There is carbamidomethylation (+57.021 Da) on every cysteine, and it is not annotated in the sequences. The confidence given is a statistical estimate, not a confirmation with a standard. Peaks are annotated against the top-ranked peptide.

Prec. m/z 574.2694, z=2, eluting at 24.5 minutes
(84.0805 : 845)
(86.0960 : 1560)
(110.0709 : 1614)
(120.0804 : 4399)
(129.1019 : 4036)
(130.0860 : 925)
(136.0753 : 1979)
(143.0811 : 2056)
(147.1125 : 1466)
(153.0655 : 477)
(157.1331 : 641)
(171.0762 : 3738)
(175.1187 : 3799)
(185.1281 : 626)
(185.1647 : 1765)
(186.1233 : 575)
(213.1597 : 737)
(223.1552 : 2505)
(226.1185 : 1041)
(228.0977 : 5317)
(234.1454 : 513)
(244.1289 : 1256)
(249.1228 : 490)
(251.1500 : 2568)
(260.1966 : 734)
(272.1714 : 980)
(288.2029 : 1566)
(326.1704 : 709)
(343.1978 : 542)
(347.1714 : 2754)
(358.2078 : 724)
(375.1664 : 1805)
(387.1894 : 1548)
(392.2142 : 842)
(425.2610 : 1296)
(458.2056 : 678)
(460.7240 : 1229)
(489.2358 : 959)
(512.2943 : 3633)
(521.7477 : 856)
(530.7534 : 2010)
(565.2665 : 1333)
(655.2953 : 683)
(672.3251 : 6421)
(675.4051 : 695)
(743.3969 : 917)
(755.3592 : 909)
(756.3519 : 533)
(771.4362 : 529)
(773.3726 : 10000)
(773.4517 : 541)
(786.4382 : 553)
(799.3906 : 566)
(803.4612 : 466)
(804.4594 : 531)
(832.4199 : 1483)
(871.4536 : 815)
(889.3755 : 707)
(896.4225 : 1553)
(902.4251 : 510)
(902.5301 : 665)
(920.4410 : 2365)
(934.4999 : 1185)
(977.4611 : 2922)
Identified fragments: 175.12 = y1; 288.20 = y2; 425.26 = y3; 512.29 = y4; 672.33 = y5; 773.37 = y6; 387.19 = y6 2+; 920.44 = y7; 460.72 = y7 2+; 977.46 = y8; 489.24 = y8 2+; 171.08 = b2; 228.10 = b3; 375.17 = b4; 655.30 = y5-NH3; 755.36 = y6-H2O; 756.35 = y6-NH3; 902.43 = y7-H2O; 153.07 = b2-H2O; 458.21 = b5-H2O; 143.08 = a2; 347.17 = a4; 565.27 = prec-H2O 2+; 223.16 = int(HL-CO); 249.12 = int(FT); 251.15 = int(HL); 86.10 = imm. L/I; 110.07 = imm. H; 120.08 = imm. F
Interpretation: (+26)-SGGFTCSHLR
Conf.: strong
PTMs: an acetaldehyde adduct on the N-terminus | Theoretical neutral mass: 1146.5240 Da | Precursor error: +0.2 ppm | Matched intensity: 67% | Cleavages seen: 8 of 9

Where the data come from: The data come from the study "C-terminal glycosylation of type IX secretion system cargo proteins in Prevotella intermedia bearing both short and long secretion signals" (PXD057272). In terms of species, the sample is from Prevotella intermedia ATCC 25611 = DSM 20706. Conditions of this sample: strain: ATCC 25611; medium: brain-heart infusion and tryptic soy broth with hemin, vitamin K and cysteine; time: 24 h growth. Protease for the digest: trypsin. MS used: Orbitrap Fusion Lumos.